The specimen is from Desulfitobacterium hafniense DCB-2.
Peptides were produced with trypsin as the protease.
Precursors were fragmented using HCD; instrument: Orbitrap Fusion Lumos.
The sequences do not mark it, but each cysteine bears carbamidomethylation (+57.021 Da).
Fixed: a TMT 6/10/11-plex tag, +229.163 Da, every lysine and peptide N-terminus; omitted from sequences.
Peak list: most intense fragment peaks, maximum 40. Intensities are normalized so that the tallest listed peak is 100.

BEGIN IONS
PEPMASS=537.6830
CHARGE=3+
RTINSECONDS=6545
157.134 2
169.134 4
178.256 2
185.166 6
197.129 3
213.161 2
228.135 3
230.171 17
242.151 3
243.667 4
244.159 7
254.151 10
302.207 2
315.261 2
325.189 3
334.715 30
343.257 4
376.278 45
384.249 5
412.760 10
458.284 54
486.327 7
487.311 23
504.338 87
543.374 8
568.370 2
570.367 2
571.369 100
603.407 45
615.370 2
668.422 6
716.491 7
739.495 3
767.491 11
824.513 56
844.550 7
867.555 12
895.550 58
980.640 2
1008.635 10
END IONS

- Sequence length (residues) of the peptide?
  Residue count: 11.

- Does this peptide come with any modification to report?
  No, none to report.

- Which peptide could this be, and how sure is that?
  * LDIPVGALVQK	0.99

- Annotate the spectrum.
  169.134 internal PV-CO | 185.166 internal LV-CO | 197.129 internal PV | 213.161 internal LV | 228.135 internal VQ | 230.171 cleaved tag | 242.151 internal GAL | 244.159 y2-NH3²⁺ | 254.151 internal PVG | 302.207 y3²⁺ | 315.261 a1 | 325.189 internal PVGA | 343.257 b1 | 376.278 y1 | 458.284 b2 | 486.327 y2-H2O | 487.311 y2-NH3 | 504.338 y2 | 543.374 a3 | 571.369 b3 | 603.407 y3 | 668.422 b4 | 716.491 y4 | 739.495 a5 | 767.491 b5 | 824.513 b6 | 844.550 y6 | 867.555 a7 | 895.550 b7 | 980.640 a8 | 1008.635 b8